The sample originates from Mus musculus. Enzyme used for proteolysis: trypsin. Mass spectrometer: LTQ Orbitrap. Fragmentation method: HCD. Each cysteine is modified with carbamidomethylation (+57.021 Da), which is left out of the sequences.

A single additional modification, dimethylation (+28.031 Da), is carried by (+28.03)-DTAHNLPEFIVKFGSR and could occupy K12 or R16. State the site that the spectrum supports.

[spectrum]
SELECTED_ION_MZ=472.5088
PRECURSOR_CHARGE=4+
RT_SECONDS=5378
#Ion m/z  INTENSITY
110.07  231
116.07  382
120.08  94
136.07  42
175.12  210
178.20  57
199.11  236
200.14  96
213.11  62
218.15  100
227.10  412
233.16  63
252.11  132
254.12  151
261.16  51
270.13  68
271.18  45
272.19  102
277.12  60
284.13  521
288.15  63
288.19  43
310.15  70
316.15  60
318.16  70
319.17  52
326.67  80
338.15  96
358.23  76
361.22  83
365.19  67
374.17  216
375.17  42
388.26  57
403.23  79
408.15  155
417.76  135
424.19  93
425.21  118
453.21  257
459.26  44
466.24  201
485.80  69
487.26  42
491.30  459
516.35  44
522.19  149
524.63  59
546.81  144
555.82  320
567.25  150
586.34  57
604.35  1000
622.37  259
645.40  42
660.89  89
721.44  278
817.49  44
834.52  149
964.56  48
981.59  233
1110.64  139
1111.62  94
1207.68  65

The position is K12, as in (+28.03)-DTAHNLPEFIVK(+28.03)FGSR. Agreement with y1 at 175.12, y3 at 319.17 and y4 at 466.24 is found for K12 but not for R16.

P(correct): 0.90
Marked peaks:
604.35,y10(2+)
284.13,b5(2+)
491.30,y8(2+)
227.10,PE internal
116.07,a1
555.82,y9(2+)
721.44,y6
622.37,y5
453.21,b4
199.11,PE-28 internal
981.59,y8
110.07,imm H
374.17,PEF internal
175.12,y1
466.24,y4
567.25,b5
834.52,y7
546.81,y9-18(2+)
1110.64,y9
417.76,y7(2+)
252.11,HN internal
425.21,a4
120.08,imm F
424.19,TAHN internal
660.89,y11(2+)
361.22,y6(2+)
403.23,y10(3+)
310.15,TAH internal
1207.68,y10
233.16,FI-28 internal
277.12,EF internal
316.15,b3
524.63,y13(3+)
319.17,y3
261.16,FI internal
964.56,y8-17
516.35,FIVK(+28.03) internal
817.49,y7-17
487.26,LPEF internal